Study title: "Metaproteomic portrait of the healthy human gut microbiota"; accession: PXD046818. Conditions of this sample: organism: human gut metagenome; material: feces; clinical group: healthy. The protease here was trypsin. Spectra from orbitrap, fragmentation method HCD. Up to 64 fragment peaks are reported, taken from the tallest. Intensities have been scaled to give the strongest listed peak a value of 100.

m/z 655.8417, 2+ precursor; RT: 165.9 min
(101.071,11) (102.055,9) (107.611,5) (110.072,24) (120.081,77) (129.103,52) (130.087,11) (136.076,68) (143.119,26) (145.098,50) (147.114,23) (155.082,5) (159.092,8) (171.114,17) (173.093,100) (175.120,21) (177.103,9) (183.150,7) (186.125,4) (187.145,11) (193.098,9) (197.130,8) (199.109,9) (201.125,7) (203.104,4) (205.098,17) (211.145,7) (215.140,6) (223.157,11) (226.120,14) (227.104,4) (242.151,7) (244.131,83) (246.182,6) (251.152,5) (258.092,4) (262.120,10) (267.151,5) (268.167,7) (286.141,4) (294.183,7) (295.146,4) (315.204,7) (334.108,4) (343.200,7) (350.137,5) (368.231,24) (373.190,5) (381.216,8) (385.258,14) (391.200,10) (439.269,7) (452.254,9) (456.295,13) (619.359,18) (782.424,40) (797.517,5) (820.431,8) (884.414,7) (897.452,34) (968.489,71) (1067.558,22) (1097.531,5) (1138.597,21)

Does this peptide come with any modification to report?
No, none to report.

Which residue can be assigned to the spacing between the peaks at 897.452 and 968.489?
The difference is 71.037, which corresponds to alanine (A), residue mass 71.037.

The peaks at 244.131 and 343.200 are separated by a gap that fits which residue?
Difference 99.069, in line with valine (V) (residue mass 99.068).

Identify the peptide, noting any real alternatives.
1) TAAVADYYAPIR: 99%

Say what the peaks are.
ion	m/z
immonium Y	136.076
int(AV-CO)	143.119
a2	145.098
b2-H2O	155.082
int(AV)	171.114
b2	173.093
y1	175.120
int(PI-CO)	183.150
int(PI)	211.145
b3-H2O	226.120
int(AAV)	242.151
b3	244.131
int(VAD)	286.141
a4	315.204
b4	343.200
int(ADY)	350.137
y3-NH3	368.231
y3	385.258
y4-NH3	439.269
y4	456.295
y5	619.359
y6	782.424
y7	897.452
y8	968.489
y9	1067.558
y10	1138.597

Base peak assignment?
m/z 173.093 is due to b2, that is, the first 2 residues (TA), charge 1+.

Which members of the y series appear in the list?
y1, y3, y4, y5, y6, y7, y8, y9 and y10.

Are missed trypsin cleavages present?
None were missed.